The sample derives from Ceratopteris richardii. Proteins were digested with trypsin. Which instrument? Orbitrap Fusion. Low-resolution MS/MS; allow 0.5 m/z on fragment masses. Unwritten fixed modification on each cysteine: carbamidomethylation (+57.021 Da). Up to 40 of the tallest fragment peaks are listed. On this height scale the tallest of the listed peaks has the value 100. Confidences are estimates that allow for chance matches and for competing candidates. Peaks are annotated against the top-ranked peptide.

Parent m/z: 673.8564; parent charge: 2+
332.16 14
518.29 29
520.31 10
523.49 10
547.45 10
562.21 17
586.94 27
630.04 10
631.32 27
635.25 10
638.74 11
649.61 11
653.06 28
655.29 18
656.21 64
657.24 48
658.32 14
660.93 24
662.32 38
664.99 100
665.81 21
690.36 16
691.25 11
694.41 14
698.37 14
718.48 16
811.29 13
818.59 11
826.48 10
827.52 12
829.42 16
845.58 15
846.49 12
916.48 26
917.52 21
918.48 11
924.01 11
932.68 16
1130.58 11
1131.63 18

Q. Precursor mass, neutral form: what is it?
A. With 1.00728 as the proton mass, (m/z − 1.00728) × 2 = 1345.698 Da.

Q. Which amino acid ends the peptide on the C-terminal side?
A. It is lysine (K).

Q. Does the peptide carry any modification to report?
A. No.

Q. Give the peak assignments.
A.
| m/z | ion |
|---|---|
| 518.29 | y4 |
| 631.32 | y5 |
| 845.58 | y7 |
| 916.48 | y8 |
| 1130.58 | y10 |
| 332.16 | b3 |
| 829.42 | b8 |
| 827.52 | y7-18 |
| 698.37 | b7-18 |
| 664.99 | prec-18(2+) |

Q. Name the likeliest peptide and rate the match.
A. SEDVATILELEK 0.99

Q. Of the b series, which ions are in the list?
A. b3 and b8.